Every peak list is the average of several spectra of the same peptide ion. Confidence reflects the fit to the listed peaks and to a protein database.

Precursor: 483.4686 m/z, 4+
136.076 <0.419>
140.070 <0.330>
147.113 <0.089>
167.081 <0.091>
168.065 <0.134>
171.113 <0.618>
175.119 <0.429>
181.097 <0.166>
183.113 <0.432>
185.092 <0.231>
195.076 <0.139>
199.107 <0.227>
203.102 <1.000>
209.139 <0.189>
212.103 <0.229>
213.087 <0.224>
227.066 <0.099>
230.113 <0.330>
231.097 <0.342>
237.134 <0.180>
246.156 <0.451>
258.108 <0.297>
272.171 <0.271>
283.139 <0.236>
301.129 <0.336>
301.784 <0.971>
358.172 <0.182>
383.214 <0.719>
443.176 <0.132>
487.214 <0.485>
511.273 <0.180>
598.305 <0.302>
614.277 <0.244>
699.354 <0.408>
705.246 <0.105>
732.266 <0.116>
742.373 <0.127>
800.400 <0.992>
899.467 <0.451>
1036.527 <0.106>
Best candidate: PTEDSSDYHVTTSQHAR, 99%
Modified residues: none; Matched intensity: 63%; Backbone bonds with an ion: 12 of 16; Protein's organism: Escherichia coli
Ions assigned: [(136.076, "immonium Y"), (171.113, "a2"), (175.119, "y1"), (181.097, "b2-H2O"), (185.092, "int TT-H2O"), (199.107, "b2"), (203.102, "int TT"), (209.139, "int HV-CO"), (213.087, "int TE-H2O"), (231.097, "int TE"), (237.134, "int HV"), (246.156, "y2"), (301.129, "int YH"), (383.214, "y3"), (443.176, "b4"), (511.273, "y4"), (598.305, "y5"), (699.354, "y6"), (732.266, "b7"), (800.400, "y7"), (899.467, "y8"), (1036.527, "y9")]

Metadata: The sample originates from Escherichia coli. Fragmentation by HCD.